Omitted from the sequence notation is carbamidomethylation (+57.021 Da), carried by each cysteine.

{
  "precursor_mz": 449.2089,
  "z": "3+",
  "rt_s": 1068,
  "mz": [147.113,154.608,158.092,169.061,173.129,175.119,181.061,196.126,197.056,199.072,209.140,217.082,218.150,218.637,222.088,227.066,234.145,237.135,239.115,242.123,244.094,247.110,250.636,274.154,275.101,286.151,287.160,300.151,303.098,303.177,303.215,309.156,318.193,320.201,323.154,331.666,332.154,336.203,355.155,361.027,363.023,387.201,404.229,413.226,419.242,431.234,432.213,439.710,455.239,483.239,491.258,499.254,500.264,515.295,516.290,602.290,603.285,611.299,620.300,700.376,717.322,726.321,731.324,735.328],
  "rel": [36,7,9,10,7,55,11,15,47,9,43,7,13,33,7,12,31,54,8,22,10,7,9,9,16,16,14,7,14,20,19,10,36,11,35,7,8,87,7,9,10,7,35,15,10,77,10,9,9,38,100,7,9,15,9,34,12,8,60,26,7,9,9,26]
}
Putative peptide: HVVM[Oxidation]QDESTQR - 99%
Mods: oxidation on M4 | Molecular formula: C53H88N18O21S | Calculated mass: 1344.6092 Da | Bonds covered: 9 of 10 | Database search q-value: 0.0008 | Measured neutral mass: 1344.605 Da | Peptide ends: one end was not made by the enzyme | Residues the ladder does not order: H1-V2
Peak annotations:
491.258: y4
336.203: b3
620.300: y5
175.119: y1
237.135: b2
209.140: a2
483.239: b4
318.193: b3-H2O
404.229: y3
602.290: y5-H2O
735.328: y6
242.123: b4++
303.177: y2
286.151: y2-NH3
244.094: internal-QD
419.242: b4-CH4SO
199.072: internal-ES-H2O
726.321: b6
158.092: y1-NH3
611.299: b5
247.110: internal-VM[Oxidation]
355.155: b6-NH3++
387.201: y3-NH3
217.082: internal-ES
717.322: y6-H2O

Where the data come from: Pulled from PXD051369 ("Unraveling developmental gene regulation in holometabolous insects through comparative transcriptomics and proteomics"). Sampled organism(s): Bombyx mori. The sample: material: whole animal; time: egg, freshly laid (white); stage: egg. Proteins were subjected to digestion with trypsin. Instrument and fragmentation method: Orbitrap Exploris 480, HCD.